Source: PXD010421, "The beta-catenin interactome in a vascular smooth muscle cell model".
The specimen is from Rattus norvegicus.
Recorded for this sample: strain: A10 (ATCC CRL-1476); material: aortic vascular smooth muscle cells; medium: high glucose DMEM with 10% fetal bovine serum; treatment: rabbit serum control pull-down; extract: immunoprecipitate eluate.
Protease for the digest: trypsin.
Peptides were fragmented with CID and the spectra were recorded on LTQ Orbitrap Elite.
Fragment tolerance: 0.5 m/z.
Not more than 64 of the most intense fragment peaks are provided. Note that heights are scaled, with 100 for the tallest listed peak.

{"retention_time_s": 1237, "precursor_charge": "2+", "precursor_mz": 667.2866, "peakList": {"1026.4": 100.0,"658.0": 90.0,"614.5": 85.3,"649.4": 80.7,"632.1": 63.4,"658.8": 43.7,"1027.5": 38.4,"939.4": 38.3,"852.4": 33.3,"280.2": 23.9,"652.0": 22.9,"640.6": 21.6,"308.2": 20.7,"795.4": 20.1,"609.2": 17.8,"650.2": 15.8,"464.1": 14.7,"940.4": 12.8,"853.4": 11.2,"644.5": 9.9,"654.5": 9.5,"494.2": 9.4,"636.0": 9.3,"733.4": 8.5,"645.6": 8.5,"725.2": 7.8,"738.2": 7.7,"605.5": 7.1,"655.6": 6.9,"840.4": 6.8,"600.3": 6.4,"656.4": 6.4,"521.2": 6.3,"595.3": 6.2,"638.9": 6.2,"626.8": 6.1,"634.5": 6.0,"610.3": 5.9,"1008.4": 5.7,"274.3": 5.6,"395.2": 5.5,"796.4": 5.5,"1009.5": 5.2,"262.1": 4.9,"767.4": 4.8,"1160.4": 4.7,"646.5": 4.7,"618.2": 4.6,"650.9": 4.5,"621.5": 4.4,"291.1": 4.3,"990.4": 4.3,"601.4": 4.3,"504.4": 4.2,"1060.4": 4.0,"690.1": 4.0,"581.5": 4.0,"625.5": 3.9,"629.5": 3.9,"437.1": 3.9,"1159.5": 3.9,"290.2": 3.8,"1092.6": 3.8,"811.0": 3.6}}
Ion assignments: 274.3 y2; 280.2 a2; 290.2 b2-H2O; 308.2 b2; 395.2 b3; 437.1 y3; 464.1 b4-H2O; 494.2 y4; 521.2 b5-H2O; 595.3 y11++; 609.2 y5; 610.3 y5 iso1; 658.0 precursor-H2O++; 725.2 b7; 795.4 y7; 796.4 y7 iso1; 840.4 b8; 852.4 y8; 853.4 y8 iso1; 939.4 y9; 940.4 y9 iso1; 1008.4 y10-H2O; 1026.4 y10; 1027.5 y10 iso1; 1060.4 b10; 1159.5 b11
Shortlist: {"(cam)-SYSSGGEDGYVR": "uncertain, 60%"}